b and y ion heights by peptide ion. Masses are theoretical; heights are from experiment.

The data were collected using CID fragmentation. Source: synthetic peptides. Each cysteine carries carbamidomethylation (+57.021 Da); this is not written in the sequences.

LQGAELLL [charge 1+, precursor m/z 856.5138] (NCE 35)
(370.208;20) b4
(487.313;20) y4
(499.251;110) b5
(612.335;420) b6
(615.371;40) y6
(725.419;999) b7
(743.430;30) y7

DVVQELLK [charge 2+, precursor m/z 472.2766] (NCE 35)
(147.113;40) y1
(215.103;400) b2
(260.197;70) y2
(314.171;130) b3
(365.229;200) y6++
(373.281;20) y3
(414.763;20) y7++
(442.230;30) b4
(502.324;80) y4
(571.272;20) b5
(630.382;340) y5
(684.356;70) b6
(729.451;999) y6
(797.440;120) b7

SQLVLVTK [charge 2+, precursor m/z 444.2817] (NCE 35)
(147.113;10) y1
(216.098;490) b2
(248.160;50) y2
(329.182;180) b3
(347.229;60) y3
(400.766;40) y7++
(428.250;70) b4
(460.313;120) y4
(541.334;40) b5
(559.381;350) y5
(640.403;30) b6
(672.465;999) y6
(741.451;20) b7

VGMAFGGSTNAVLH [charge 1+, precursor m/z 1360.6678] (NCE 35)
(439.266;20) y4
(506.243;50) b5
(553.309;160) y5
(563.265;30) b6
(620.286;30) b7
(654.357;200) y6
(707.318;70) b8
(741.389;140) y7
(798.410;210) y8
(808.366;50) b9
(855.432;440) y9
(922.409;150) b10
(993.446;529) b11
(1002.500;270) y10
(1073.537;320) y11
(1092.514;839) b12
(1204.578;320) y12
(1205.598;999) b13
(1261.599;130) y13

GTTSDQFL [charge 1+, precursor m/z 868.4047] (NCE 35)
(407.229;80) y3
(462.183;40) b5
(522.256;30) y4
(590.242;300) b6
(609.288;80) y5
(710.336;170) y6
(737.310;999) b7

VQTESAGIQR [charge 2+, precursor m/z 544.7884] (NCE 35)
(175.119;40) y1
(228.134;340) b2
(303.178;90) y2
(329.182;70) b3
(416.262;60) y3
(431.225;20) y8++
(458.225;60) b4
(473.283;230) y4
(495.254;90) y9++
(616.294;60) b6
(631.352;200) y6
(673.315;20) b7
(760.395;180) y7
(786.399;40) b8
(861.442;999) y8
(914.458;40) b9

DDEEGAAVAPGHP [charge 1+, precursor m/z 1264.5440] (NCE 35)
(407.204;130) y4
(478.241;150) y5
(577.309;30) y6
(617.205;10) b6
(648.346;30) y7
(688.242;70) b7
(719.383;10) y8
(776.405;20) y9
(787.310;110) b8
(858.348;130) b9
(905.448;30) y10
(1034.490;180) y11
(1149.517;999) y12